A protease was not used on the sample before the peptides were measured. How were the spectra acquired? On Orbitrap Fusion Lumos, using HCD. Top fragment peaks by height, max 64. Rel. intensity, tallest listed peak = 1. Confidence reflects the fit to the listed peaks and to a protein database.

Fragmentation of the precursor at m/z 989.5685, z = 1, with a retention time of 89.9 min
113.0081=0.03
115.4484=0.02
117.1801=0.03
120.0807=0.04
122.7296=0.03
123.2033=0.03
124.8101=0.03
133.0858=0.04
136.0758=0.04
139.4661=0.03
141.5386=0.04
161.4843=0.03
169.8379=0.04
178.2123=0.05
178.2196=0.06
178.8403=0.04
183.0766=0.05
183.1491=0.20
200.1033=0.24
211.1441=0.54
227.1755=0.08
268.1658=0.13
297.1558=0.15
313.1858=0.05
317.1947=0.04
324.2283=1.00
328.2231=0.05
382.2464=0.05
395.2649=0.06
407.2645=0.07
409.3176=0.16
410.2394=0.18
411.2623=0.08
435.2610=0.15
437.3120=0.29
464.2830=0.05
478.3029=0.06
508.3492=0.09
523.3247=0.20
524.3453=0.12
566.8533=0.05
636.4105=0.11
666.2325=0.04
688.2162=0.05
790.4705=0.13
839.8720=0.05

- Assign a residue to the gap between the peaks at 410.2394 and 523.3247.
  Observed difference: 113.0853. Matching residue: leucine or isoleucine (L/I). Residue mass: 113.0841.

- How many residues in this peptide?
  9 residues long.

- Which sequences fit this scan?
  AQPLLLSTF
Conf.: 0.99

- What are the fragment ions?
  324.23 -> internal-PLL | 437.31 -> internal-PLLL | 200.10 -> b2 | 523.32 -> b5 | 410.24 -> b4 | 297.16 -> b3 | 790.47 -> y7 | 524.35 -> internal-PLLLS | 636.41 -> b6 | 382.25 -> a4 | 120.08 -> imm. F